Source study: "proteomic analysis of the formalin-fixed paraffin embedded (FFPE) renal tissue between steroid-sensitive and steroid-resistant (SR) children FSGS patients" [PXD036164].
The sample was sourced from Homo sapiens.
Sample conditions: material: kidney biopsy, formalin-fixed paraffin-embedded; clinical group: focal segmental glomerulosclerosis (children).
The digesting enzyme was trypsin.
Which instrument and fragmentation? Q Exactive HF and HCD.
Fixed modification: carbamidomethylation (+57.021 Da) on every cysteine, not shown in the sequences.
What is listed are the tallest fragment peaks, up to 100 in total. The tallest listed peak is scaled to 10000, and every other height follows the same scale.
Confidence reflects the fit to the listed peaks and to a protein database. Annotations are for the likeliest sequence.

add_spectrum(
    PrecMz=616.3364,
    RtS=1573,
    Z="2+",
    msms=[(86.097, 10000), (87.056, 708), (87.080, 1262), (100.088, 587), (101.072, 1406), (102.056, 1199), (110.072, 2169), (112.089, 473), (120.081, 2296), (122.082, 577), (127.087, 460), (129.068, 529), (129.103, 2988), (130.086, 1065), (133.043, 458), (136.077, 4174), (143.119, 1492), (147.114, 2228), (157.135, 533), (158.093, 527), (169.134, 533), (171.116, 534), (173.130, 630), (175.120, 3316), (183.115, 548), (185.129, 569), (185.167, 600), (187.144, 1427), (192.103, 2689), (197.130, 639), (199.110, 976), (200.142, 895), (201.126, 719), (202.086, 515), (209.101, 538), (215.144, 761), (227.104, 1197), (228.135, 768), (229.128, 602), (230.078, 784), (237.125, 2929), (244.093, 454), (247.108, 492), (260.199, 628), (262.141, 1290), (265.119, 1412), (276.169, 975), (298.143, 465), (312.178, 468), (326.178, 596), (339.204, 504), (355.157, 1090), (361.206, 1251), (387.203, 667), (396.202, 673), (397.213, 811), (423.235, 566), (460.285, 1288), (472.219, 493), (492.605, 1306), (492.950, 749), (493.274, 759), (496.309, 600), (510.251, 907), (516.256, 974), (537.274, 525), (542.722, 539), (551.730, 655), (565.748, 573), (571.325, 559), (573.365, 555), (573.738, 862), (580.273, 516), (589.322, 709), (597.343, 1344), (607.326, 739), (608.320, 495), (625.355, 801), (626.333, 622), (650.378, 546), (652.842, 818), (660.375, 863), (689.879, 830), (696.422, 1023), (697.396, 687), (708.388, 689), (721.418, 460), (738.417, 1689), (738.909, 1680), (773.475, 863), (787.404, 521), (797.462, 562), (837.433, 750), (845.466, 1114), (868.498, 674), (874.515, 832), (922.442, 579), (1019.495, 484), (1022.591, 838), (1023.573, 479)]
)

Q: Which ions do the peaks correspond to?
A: 147.114 (y1), 262.141 (y2), 361.206 (y3), 460.285 (y4), 573.365 (y5), 773.475 (y7), 874.515 (y8), 230.078 (b3), 129.103 (y1-H2O), 130.086 (y1-NH3), 493.274 (y9-NH3^2), 87.056 (a2), 202.086 (a3), 607.326 (parent-H2O^2), 86.097 (L/I immonium), 101.072 (Q immonium)

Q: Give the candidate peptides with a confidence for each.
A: GGDQTSLLVVDK (99%)

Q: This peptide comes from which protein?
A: Na(+)/H(+) exchange regulatory cofactor NHE-RF3 (PDZK1, Q5T2W1), residues 311 to 322; the same sequence is also encoded elsewhere (other genes: 1).

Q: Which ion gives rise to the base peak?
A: m/z: 86.097 | Ion: L/I immonium | Description: the immonium ion of leucine or isoleucine